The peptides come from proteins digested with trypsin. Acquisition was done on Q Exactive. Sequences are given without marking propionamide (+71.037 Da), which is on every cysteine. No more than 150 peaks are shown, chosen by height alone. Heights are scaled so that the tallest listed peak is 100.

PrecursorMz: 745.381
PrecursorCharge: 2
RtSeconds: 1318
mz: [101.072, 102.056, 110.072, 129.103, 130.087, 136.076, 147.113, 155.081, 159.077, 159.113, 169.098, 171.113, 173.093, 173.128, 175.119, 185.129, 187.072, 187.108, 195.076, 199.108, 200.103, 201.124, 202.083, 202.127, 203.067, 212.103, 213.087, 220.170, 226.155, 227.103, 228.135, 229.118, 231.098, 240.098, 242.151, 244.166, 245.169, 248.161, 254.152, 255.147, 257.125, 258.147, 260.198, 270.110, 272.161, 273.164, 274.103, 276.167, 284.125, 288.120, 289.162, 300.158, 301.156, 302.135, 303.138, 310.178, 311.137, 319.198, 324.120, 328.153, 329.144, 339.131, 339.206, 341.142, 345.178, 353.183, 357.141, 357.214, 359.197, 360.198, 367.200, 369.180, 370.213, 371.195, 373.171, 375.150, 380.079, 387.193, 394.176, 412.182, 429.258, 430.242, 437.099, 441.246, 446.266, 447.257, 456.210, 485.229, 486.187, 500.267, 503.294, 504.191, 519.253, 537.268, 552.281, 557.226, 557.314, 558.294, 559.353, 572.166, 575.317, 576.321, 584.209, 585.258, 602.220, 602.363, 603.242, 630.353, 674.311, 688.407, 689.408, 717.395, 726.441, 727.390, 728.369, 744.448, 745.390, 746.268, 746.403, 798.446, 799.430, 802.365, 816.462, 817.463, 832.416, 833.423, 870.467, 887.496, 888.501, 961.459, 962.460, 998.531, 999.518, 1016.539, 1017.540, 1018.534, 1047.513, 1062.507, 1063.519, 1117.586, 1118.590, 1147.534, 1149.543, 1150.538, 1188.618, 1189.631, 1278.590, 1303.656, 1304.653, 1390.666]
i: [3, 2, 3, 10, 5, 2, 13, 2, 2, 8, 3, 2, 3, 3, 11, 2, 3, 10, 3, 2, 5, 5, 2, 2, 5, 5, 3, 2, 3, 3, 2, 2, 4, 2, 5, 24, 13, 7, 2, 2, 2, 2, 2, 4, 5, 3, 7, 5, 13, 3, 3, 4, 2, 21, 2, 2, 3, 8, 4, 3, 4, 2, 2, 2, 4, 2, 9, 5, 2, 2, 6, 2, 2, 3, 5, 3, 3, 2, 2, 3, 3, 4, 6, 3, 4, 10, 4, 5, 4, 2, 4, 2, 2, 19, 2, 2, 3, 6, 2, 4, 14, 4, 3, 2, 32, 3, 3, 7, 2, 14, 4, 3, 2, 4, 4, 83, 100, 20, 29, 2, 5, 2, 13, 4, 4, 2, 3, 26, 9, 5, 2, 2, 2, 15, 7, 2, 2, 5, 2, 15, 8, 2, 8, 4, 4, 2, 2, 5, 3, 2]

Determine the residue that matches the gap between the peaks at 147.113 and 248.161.
The observed gap, 101.048, agrees with the residue mass of threonine (T), 101.048.

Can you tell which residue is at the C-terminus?
K, that is, lysine.

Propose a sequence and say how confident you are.
VSDATEAQIQQATK
Match confidence: very high

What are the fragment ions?
imm(Q) (101.07), imm(E) (102.06), y1-H2O (129.10), y1-NH3 (130.09), y1 (147.11), int(AT-H2O) (155.08), int(DA-CO) (159.08), a2 (159.11), b2-H2O (169.10), int(AT) (173.09), int(DA) (187.07), b2 (187.11), int(AQ) (200.10), int(SD) (203.07), int(TE-H2O) (213.09), int(TE) (231.10), int(QI) (242.15), y2 (248.16), int(QQ) (257.13), int(DAT-H2O) (270.11), int(SDA) (274.10), b3-H2O (284.13), int(DAT) (288.12), b3 (302.14), b3 isotope (303.14), int(EAQ-H2O) (311.14), y3 (319.20), int(EAQ) (329.14), a4 (345.18), b4 (373.17), int(SDAT) (375.15), int(AQIQ) (441.25), y4 (447.26), b5-H2O (456.21), y5-NH3 (558.29), y5 (575.32), y5 isotope (576.32), b6-H2O (585.26), y7-H2O (798.45), y7-NH3 (799.43), b8 (802.37), y7 (816.46), y7 isotope (817.46), y8-NH3 (870.47), y8 (887.50), y8 isotope (888.50), y9-H2O (998.53), y9-NH3 (999.52), y9 (1016.54), y9 isotope (1017.54), y10 (1117.59), y10 isotope (1118.59), y11 (1188.62), y11 isotope (1189.63), y12 (1303.66), y12 isotope (1304.65)